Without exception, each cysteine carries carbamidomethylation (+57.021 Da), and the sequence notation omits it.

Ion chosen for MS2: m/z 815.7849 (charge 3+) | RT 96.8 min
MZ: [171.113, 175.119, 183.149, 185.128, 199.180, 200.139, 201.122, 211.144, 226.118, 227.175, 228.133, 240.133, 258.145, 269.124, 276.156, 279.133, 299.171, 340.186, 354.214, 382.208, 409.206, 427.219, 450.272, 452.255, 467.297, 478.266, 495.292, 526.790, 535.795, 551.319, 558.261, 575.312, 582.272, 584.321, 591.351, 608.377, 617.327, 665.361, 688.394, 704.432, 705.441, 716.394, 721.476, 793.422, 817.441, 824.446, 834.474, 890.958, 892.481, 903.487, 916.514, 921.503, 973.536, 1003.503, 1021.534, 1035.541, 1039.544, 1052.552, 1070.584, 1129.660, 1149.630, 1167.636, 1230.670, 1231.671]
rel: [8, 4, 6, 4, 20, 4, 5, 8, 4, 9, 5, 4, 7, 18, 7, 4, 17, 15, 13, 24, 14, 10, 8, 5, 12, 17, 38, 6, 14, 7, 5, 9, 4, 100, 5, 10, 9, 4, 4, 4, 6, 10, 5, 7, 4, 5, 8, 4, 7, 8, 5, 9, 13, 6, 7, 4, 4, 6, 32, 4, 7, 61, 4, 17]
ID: LIPGNILPLESMPPGTVVNQVEK (90%)
Modifications: none | Molecular formula: C110H185N27O33S | Calculated mass: 2444.3349 Da | Error: -0.8 ppm | Intensity explained: 72% | Bond coverage: 10 of 22 | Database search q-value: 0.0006 | Protein: Ribosomal protein L2 C-terminal domain-containing protein (PANT1444_LOCUS7450, A0A7S0EFU0) | Location: 103-125 | Protein's organism: Phaeocystis antarctica | Peptide ends: one end was not made by the enzyme
Peak annotations: 276.156 is y(2) | 617.327 is y(5) | 716.394 is y(6) | 916.514 is y(8) | 973.536 is y(9) | 1070.584 is y(10) | 535.795 is y(10)^2 | 1167.636 is y(11) | 584.321 is y(11)^2 | 227.175 is b(2) | 495.292 is b(5) | 608.377 is b(6) | 258.145 is y(2)-H2O | 526.790 is y(10)-H2O^2 | 1149.630 is y(11)-H2O | 575.312 is y(11)-H2O^2 | 1052.552 is y(20)-H2O^2 | 478.266 is b(5)-NH3 | 591.351 is b(6)-NH3 | 704.432 is b(7)-NH3 | 1129.660 is b(11)-H2O | 199.180 is a(2) | 467.297 is a(5) | 183.149 is IP-CO internal | 200.139 is NI-CO internal | 201.122 is TV internal | 211.144 is IP internal | 228.133 is NI internal | 269.124 is PGN internal | 340.186 is PLE internal | 382.208 is IPGN internal | 427.219 is PLES internal | 551.319 is PPGTVV internal | 558.261 is PLESM internal

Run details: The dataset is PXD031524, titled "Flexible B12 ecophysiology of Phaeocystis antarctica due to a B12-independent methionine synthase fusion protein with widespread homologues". Origin (species): Phaeocystis antarctica. Tryptic digests of culture proteins; trap and C18 reverse-phase nano-LC (140 min gradient) on a Q Exactive Orbitrap, data-dependent top-10 MS2, label-free. Protease for the digest: trypsin. Acquired on Q Exactive.